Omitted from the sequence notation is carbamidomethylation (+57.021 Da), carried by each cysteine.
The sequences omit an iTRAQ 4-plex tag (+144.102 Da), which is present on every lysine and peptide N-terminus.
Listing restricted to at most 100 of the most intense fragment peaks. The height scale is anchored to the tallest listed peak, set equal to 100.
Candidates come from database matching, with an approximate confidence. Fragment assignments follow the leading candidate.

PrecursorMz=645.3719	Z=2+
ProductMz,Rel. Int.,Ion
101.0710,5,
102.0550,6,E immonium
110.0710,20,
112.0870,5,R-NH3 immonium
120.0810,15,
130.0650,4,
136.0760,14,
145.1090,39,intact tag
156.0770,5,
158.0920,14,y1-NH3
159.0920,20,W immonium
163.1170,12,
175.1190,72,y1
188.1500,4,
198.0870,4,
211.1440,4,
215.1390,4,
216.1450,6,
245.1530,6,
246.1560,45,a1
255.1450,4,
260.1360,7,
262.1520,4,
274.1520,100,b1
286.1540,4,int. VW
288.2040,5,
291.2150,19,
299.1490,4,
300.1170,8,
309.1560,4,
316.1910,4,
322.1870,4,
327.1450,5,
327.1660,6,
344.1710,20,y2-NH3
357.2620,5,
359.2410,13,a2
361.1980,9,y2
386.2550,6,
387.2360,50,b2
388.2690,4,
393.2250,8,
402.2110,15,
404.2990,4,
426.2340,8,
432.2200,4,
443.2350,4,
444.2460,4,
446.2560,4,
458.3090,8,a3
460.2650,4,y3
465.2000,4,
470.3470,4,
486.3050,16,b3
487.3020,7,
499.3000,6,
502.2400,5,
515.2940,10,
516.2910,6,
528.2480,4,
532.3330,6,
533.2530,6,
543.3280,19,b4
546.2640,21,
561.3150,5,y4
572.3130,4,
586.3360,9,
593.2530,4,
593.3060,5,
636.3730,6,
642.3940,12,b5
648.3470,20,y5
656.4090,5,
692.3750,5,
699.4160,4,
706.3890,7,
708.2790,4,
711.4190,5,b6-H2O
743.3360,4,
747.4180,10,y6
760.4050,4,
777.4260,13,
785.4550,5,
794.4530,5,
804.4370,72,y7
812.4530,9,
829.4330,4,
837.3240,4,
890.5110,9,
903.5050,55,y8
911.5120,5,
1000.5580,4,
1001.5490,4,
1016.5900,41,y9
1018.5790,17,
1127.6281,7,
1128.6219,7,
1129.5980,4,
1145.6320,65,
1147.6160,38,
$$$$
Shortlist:
1) EIVGVSTVWR (very high, 99%)
Modifications: only the fixed ones
Theoretical neutral mass: 1288.7261 Da
Mass error: +2.4 ppm
Share of listed intensity explained: 53%
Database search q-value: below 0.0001
Residues whose order the peaks leave open: none

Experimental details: Species of origin: Mus musculus. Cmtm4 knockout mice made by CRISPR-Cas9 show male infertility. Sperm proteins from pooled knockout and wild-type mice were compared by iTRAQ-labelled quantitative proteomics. The proteins had been digested by trypsin. MS/MS acquired on Q Exactive.